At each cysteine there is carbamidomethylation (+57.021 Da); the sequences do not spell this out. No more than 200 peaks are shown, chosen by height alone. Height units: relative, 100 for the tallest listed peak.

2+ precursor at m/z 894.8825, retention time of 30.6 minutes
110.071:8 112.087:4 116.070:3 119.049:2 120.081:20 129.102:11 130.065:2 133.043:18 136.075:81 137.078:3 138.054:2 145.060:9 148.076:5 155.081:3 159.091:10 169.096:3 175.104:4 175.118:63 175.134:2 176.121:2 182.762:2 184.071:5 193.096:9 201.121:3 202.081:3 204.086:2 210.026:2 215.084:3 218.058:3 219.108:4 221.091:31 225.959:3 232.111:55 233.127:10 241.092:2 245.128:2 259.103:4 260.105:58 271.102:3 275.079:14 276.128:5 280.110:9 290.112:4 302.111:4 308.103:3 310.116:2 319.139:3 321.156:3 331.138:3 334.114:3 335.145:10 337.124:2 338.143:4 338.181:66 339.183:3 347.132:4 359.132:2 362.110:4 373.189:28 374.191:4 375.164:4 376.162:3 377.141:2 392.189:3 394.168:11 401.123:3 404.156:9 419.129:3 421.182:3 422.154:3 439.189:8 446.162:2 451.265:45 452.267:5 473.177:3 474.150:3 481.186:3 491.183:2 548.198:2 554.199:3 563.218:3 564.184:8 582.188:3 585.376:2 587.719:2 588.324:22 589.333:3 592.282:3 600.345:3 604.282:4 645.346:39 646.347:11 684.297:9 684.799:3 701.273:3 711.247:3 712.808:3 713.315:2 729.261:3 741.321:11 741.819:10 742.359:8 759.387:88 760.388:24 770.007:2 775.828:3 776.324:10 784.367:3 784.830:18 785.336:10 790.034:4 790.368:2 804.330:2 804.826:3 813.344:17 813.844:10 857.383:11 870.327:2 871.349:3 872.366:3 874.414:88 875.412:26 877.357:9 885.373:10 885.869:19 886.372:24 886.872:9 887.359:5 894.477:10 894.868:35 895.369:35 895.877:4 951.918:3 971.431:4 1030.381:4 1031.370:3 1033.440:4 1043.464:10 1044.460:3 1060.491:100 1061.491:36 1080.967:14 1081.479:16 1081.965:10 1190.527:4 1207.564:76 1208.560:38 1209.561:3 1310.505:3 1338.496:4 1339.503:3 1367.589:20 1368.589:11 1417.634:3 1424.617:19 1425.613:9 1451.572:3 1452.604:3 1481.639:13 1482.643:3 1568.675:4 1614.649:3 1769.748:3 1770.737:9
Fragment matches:
110.071: Imm-H
112.087: Imm-R-NH3
120.081: Imm-F
133.043: Imm-C(cam)
136.075: Imm-Y
137.078: Imm-Y M+1
145.060: internal GS
159.091: Imm-W
175.118: y1
176.121: y1 M+1
184.071: internal GSG-H2O
193.096: a2
202.081: internal GSG
218.058: internal GC
221.091: b2
259.103: internal GSGG
275.079: internal GGC
280.110: internal CF-CO
290.112: b3-H2O
302.111: internal WD
308.103: internal CF
321.156: y2-NH3
338.181: y2
339.183: y2 M+1
347.132: b4-H2O
362.110: internal SGGC
404.156: b5-H2O
451.265: y3
452.267: y3 M+1
473.177: internal WDNG
554.199: a6
564.184: b6-H2O
582.188: b6
588.324: y4
604.282: y9^2
645.346: y5
646.347: y5 M+1
684.297: y10^2
684.799: y10^2 M+1
701.273: a7
711.247: b7-H2O
712.808: y11^2
713.315: y11^2 M+1
729.261: b7
741.321: y12^2
741.819: y12^2 M+1
742.359: y6-NH3
759.387: y6
760.388: y6 M+1
775.828: y13-H2O^2
776.324: y13-NH3^2
784.830: y13^2
785.336: y13^2 M+1
804.330: y14-H2O^2
804.826: y14-NH3^2
813.344: y14^2
813.844: y14^2 M+1
857.383: y7-NH3
874.414: y7
875.412: y7 M+1
885.869: precursor-H2O^2
886.372: precursor-NH3^2
886.872: precursor-NH3^2 M+1
1030.381: b9
1043.464: y8-NH3
1044.460: y8-NH3 M+1
1060.491: y8
1061.491: y8 M+1
1190.527: y9-NH3
1207.564: y9
1208.560: y9 M+1
1209.561: y9 M+2
1310.505: a12
1338.496: b12
1339.503: b12 M+1
1367.589: y10
1368.589: y10 M+1
1424.617: y11
1425.613: y11 M+1
1451.572: b13
1481.639: y12
1482.643: y12 M+1
1568.675: y13
1614.649: b14
Call: YGSGGCFWDNGHLYR [0.99]
Precursor error: +1.7 ppm | From protein: Phosphoinositide-3-kinase-interacting protein 1 (PIK3IP1, Q96FE7) | Residues: 20-34 | Residues whose order the peaks leave open: none

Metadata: The specimen is from Homo sapiens. The sample: material: urine; clinical group: healthy; extract: protein fraction (ultrafiltration retentate, digested); fraction: fraction 7-9; method: LC-MS/MS, Q Exactive. The spectra were recorded with HCD fragmentation.